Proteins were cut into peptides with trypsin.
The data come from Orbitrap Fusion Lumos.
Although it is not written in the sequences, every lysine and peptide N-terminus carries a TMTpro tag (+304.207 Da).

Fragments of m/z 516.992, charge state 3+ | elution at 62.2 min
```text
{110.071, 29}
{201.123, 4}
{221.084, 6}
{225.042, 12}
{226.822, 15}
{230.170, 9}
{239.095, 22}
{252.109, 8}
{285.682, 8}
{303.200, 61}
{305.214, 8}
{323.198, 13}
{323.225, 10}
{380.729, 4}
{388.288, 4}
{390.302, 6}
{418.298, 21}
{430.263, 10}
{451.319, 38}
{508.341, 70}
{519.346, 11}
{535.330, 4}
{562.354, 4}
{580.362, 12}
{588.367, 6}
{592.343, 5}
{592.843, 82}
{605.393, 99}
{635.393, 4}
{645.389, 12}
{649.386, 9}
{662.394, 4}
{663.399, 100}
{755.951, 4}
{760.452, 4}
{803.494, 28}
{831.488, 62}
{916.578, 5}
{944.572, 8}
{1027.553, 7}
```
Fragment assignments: 451.319 -> y1, 508.341 -> y2, 605.393 -> y3, 303.200 -> y3 2+, 418.298 -> b1, 519.346 -> b2, 663.399 -> b4, 760.452 -> b5, 831.488 -> b6, 944.572 -> b7, 588.367 -> b3-H2O, 645.389 -> b4-H2O, 390.302 -> a1, 803.494 -> a6, 916.578 -> a7, 305.214 -> intact tag
Match: LTSGPALPGK (secure, 99%)
Mods: only the fixed ones | Chemical formula: C58[13C]14H123N13[15N]4O19 | Intensity explained: 65% | Backbone bonds with an ion: 8 of 9 | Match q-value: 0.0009 | Observed mass: 1547.954 Da | Stretches of unproven order: S3-G4